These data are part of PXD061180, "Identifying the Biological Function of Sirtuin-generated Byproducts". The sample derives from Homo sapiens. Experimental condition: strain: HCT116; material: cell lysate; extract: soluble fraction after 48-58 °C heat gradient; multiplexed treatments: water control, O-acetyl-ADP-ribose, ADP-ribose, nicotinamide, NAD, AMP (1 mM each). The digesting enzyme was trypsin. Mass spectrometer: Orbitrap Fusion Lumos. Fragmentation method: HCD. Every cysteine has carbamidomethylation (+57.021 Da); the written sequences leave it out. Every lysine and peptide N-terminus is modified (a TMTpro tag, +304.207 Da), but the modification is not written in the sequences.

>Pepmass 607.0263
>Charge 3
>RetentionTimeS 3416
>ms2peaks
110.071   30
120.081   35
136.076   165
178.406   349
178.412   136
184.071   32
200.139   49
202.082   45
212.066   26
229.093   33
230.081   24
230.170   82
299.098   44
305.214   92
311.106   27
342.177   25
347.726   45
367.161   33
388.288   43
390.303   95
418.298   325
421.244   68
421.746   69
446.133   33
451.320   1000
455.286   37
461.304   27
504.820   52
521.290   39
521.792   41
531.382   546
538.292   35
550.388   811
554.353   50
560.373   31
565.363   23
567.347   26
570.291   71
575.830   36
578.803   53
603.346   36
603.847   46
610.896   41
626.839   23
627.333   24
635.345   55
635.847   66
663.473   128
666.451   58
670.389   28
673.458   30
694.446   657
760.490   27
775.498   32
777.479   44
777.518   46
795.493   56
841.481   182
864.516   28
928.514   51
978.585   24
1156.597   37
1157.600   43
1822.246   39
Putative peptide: ILYM(+15.99)SNNLVK
Certainty: 0.99
Modifications: oxidation on M4; Chemical formula: C70[13C]14H141N15[15N]4O22S; Calculated mass: 1818.0570 Da; Bonds covered: 9 of 9; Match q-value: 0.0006; Protein's organism: Homo sapiens
Fragment assignments: Y immonium = 136.076, int SN-H2O = 184.071, int SN = 202.082, int NN = 229.093, whole tag = 305.214, int YM(+15.99) = 311.106, int NNL = 342.177, a1 = 390.303, b1 = 418.298, y1 = 451.320, b2 = 531.382, y2 = 550.388, y8-H2O^2 = 635.847, y3 = 663.473, a3 = 666.451, b3 = 694.446, y4-NH3 = 760.490, b4-CH4SO = 777.479, y4 = 777.518, b4 = 841.481, b5-CH4SO = 864.516, b5 = 928.514, y6 = 978.585, b7 = 1156.597, b7 M+1 = 1157.600